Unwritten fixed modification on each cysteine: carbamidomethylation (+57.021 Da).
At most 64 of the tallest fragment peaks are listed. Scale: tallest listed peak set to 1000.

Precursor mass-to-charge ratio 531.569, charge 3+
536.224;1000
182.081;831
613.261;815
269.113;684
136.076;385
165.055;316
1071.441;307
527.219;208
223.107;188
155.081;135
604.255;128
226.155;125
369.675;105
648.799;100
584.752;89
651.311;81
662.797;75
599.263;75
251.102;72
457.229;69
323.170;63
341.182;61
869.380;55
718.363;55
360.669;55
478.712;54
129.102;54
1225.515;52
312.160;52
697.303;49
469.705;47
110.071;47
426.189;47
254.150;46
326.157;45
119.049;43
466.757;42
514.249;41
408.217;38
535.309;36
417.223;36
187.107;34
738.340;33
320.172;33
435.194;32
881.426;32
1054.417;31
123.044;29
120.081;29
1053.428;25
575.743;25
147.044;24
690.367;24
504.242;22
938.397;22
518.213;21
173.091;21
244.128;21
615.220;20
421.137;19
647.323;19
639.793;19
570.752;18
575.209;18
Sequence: RYHGHSMSDPGVSY
Confidence: secure
Explained intensity: 80%
Cleavages seen: 12 of 13
Observed mass: 1591.685 Da
Order not shown by the fragments: R1-Y2
What each peak is: y1 +Y = 182.081; y2 +S = 269.113; b2 +RY = 320.172; b3 +H = 457.229; b4 +G = 514.249; b5 +H = 651.311; b5²⁺ = 326.157; b6 +S = 738.340; b6²⁺ = 369.675; b7 +M = 869.380; b7²⁺ = 435.194; b8²⁺ +S = 478.712; b9 +D = 1071.441; b9²⁺ = 536.224; b10²⁺ +P = 584.752; b11 +G = 1225.515; b11²⁺ = 613.261; b12²⁺ +V = 662.797; y2-H2O = 251.102; y5-H2O = 504.242; b6-H2O²⁺ = 360.669; b7-H2O²⁺ = 426.189; b8-H2O = 938.397; b8-H2O²⁺ = 469.705; b9-H2O = 1053.428; b9-NH3 = 1054.417; b9-H2O²⁺ = 527.219; b10-H2O²⁺ = 575.743; b11-H2O²⁺ = 604.255; b13-H2O²⁺ = 697.303; int PG = 155.081; int VS = 187.107; int GVS = 244.128; int PGV = 254.150; int PGVS = 341.182; int SMSD = 421.137; imm H = 110.071; imm Y = 136.076

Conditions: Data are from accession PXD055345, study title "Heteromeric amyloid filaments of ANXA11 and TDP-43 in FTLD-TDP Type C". The sample was taken from Homo sapiens. The sample: material: prefrontal cortex, sarkosyl-insoluble filament extract; clinical group: FTLD-TDP type C; extract: sarkosyl-insoluble, chymotrypsin digest; fraction: 2. Proteins were proteolysed with chymotrypsin. The peptide ions were fragmented by HCD; the mass spectrometer was Q Exactive Plus.